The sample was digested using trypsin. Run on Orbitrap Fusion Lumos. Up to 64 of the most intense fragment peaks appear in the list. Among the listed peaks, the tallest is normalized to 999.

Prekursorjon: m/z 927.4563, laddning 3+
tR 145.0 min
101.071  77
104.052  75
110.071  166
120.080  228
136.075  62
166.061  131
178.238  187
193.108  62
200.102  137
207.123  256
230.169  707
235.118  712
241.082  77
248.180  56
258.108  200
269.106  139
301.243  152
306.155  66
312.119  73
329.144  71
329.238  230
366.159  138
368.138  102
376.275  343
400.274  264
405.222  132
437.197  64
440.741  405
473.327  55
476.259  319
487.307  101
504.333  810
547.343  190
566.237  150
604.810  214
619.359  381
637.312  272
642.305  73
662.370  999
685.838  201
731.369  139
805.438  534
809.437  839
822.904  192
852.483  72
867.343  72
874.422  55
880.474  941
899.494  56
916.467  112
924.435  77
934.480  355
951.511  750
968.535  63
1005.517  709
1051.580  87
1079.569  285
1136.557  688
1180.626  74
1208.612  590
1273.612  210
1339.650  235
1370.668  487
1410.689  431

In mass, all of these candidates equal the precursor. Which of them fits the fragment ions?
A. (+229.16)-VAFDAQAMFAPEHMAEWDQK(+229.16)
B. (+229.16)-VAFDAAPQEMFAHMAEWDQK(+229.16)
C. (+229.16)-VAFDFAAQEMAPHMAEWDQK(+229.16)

Choice C ((+229.16)-VAFDFAAQEMAPHMAEWDQK(+229.16)).

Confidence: firm
Ions assigned:
101.07  imm Q
104.05  imm M
110.07  imm H
120.08  imm F
200.10  internal AQ
207.12  internal PH-CO
230.17  intact tag
235.12  internal PH
258.11  internal QE
269.11  internal HM
301.24  a1
306.16  internal APH
329.14  internal AQE
329.24  b1
366.16  internal PHM
376.28  y1
400.27  b2
437.20  internal MAPH
487.31  y2-NH3
504.33  y2
547.34  b3
566.24  internal PHMAE
619.36  y3
637.31  y8²⁺
662.37  b4
685.84  y9²⁺
805.44  y4
809.44  b5
822.90  b13²⁺
852.48  a6
880.47  b6
916.47  y5-H2O
934.48  y5
951.51  b7
1005.52  y6
1051.58  a8
1079.57  b8
1136.56  y7
1208.61  b9
1273.61  y8
1339.65  b10
1370.67  y9
1410.69  b11